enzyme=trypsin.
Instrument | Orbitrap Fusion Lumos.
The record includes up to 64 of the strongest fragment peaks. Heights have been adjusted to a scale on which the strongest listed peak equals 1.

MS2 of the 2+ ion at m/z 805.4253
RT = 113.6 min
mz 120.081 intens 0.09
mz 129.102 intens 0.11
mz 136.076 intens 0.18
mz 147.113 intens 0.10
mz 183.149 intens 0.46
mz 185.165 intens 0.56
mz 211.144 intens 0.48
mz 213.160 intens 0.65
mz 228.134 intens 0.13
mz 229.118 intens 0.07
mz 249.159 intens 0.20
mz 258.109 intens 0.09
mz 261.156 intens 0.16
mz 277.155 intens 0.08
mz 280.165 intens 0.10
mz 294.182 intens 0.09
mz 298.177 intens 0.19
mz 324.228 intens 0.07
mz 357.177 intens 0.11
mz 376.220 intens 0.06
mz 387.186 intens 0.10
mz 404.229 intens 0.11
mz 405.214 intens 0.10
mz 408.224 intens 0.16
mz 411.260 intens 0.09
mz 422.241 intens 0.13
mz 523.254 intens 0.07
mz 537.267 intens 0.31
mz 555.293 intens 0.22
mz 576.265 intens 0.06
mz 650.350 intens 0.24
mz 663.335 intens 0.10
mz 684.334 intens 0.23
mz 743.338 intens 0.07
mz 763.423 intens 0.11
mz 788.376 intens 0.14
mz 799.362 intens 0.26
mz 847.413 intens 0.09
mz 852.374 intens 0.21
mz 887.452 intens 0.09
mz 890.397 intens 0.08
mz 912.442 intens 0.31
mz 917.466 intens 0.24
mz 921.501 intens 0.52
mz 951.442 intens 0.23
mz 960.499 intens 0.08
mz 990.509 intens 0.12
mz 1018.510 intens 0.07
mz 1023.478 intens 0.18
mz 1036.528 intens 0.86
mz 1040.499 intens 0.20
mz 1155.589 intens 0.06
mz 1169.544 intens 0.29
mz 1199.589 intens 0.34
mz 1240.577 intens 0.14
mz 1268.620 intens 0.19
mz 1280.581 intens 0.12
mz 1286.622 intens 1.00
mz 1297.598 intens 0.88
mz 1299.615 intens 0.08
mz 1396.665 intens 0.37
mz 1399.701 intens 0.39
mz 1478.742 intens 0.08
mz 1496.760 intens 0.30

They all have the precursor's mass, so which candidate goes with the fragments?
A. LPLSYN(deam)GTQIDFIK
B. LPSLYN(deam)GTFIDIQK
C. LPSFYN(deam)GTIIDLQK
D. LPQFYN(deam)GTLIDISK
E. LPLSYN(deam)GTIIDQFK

Best fit: E
Totals of matched b and y ions: 12 for A, 11 for B, 5 for C, 4 for D and 16 for E.

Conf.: 99%
Peak identities:
immonium F: 120.081
y1-H2O: 129.102
immonium Y: 136.076
y1: 147.113
a2: 183.149
b2: 211.144
int. ID: 229.118
y2-NH3: 277.155
int. PLS-H2O: 280.165
y2: 294.182
int. PLS: 298.177
b3: 324.228
int. IDQ: 357.177
int. N(deam)GTI: 387.186
y3-H2O: 404.229
y3-NH3: 405.214
b4: 411.260
y3: 422.241
y4: 537.267
int. PLSYN(deam): 576.265
y5: 650.350
b8: 847.413
y8: 921.501
b9: 960.499
y9-H2O: 1018.510
y9: 1036.528
y10: 1199.589
y11-H2O: 1268.620
y11: 1286.622
y12: 1399.701
y13-H2O: 1478.742
y13: 1496.760